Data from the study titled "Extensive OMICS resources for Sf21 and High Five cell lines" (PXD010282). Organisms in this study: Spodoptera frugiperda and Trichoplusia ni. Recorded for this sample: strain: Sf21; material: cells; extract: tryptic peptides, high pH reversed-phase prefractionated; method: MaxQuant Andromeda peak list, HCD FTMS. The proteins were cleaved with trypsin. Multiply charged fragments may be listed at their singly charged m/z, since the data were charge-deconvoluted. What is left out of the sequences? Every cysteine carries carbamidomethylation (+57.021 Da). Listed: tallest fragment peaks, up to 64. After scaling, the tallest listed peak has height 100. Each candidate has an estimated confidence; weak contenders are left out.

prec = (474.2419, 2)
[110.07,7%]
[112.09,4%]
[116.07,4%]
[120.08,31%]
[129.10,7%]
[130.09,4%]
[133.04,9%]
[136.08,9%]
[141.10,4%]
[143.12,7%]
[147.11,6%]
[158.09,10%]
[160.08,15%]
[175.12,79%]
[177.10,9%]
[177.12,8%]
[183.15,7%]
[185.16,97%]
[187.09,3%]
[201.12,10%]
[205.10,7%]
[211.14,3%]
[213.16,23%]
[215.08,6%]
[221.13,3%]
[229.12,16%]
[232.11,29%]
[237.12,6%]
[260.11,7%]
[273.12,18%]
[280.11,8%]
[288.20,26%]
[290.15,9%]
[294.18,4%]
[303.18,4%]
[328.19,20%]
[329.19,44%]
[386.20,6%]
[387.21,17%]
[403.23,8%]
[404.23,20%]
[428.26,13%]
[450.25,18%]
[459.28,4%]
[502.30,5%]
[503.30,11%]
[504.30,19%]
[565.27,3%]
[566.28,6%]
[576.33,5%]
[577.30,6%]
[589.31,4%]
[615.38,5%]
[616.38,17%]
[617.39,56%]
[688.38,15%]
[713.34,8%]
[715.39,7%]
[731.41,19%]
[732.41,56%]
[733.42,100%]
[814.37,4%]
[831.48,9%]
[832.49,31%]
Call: CVVWDLR (confident)
PTMs: only the fixed ones
Elemental formula: C42H66N12O11S
Theoretical neutral mass: 946.4695 Da
Matched intensity: 19%
Cleavages seen: 5 of 6
Measured neutral mass: 946.469 Da
Stretches of unproven order: C1-V2
Peak annotations: 175.12 is y1; 288.20 is y2; 403.23 is y3; 589.31 is y4; 688.38 is y5; 260.11 is b2; 158.09 is y1-NH3; 386.20 is y3-NH3; 133.04 is a1; 232.11 is a2; 112.09 is imm. R-NH3